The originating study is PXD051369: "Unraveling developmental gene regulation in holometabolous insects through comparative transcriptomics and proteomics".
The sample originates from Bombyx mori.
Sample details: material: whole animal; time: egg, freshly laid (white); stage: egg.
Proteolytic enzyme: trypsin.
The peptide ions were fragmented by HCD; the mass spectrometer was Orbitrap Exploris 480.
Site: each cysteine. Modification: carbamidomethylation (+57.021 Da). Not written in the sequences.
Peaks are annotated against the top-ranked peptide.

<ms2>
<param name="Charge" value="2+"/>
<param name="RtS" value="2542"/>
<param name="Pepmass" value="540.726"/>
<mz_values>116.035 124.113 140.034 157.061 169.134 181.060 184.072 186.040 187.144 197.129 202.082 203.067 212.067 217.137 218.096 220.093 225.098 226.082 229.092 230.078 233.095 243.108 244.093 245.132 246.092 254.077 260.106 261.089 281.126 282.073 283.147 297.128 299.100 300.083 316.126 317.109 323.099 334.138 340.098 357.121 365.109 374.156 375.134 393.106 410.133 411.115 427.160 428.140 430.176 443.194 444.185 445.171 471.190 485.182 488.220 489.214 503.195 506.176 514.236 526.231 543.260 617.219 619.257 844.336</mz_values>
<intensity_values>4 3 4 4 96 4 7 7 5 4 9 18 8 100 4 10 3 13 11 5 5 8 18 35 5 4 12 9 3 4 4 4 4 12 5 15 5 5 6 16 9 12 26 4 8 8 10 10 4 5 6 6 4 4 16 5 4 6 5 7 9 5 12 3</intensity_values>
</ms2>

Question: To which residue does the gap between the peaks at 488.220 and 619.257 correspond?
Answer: Peak-to-peak difference 131.037; matches methionine (M), residue mass 131.040.

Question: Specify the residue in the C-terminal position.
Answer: Serine, written S.

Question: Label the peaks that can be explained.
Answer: 220.093: y(2) +NS, 334.138: y(3) +N, 245.132: b(2) +LM, 488.220: b(4) +EN, 619.257: b(5) +M, 202.082: y(2)-18, 203.067: y(2)-17, 316.126: y(3)-18, 317.109: y(3)-17, 444.185: y(4)-18, 445.171: y(4)-17, 471.190: b(4)-17, 844.336: b(7)-17, 217.137: a(2), 357.121: int MEN-18, 375.134: int MEN, 503.195: int ENMQ, 506.176: int MENM

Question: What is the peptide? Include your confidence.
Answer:
1. LMENMQNNS (0.99)

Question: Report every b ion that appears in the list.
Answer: b2, b4 and b5.

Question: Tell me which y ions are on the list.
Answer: y2 and y3.

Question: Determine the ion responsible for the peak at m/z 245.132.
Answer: Peak m/z 245.132 -> b(2): the first 2 residues (LM), charge 1+.